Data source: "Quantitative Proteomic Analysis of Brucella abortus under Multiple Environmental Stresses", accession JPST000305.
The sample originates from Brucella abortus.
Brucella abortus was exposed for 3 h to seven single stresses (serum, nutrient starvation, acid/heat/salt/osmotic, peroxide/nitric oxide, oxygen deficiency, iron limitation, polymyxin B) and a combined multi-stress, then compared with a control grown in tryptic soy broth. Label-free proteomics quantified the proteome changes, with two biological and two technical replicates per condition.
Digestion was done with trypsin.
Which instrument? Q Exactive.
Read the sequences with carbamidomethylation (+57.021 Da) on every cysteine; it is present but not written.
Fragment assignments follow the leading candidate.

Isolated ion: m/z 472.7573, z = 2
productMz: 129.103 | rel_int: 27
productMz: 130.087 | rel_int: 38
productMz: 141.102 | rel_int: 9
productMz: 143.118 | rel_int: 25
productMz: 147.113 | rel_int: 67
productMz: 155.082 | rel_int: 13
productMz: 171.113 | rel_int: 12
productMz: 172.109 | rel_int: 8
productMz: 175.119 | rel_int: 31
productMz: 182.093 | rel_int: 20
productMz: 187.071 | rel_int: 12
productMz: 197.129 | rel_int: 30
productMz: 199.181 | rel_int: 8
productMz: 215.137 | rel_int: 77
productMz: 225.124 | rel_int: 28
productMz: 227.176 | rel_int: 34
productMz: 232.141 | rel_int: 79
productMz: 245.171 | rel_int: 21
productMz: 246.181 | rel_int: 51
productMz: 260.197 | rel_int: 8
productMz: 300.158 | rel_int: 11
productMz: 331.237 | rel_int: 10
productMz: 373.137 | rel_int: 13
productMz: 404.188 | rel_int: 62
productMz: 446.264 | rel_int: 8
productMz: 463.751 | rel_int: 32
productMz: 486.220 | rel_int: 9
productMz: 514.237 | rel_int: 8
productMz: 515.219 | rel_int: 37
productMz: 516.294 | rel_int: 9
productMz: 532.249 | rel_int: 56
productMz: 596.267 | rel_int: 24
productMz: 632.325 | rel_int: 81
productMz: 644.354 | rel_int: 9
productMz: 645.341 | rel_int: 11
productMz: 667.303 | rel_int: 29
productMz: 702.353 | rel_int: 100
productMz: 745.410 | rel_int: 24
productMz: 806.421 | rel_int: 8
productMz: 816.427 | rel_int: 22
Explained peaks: y(1)-H2O+ at 129.103 | y(1)-NH3+ at 130.087 | y(1)+ at 147.113 | a(2)+ at 172.109 | b(2)-H2O+ at 182.093 | y(2)+ at 260.197 | LGE internal at 300.158 | y(3)+ at 331.237 | GEDA internal at 373.137 | y(4)+ at 446.264 | p-H2O++ at 463.751 | b(6)-H2O+ at 596.267 | y(6)+ at 632.325 | b(7)-H2O+ at 667.303 | y(7)+ at 745.410
Top candidate: QALGEDAIK
Match confidence: very high
Competing matches: none found
Theoretical neutral mass: 943.4975 Da
Error: +2.7 ppm
Explained intensity: 34%
Bonds covered: 6 of 8
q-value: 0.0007
From protein: 2-oxoglutarate dehydrogenase E1 component (BruAb2_0032, Q57A50)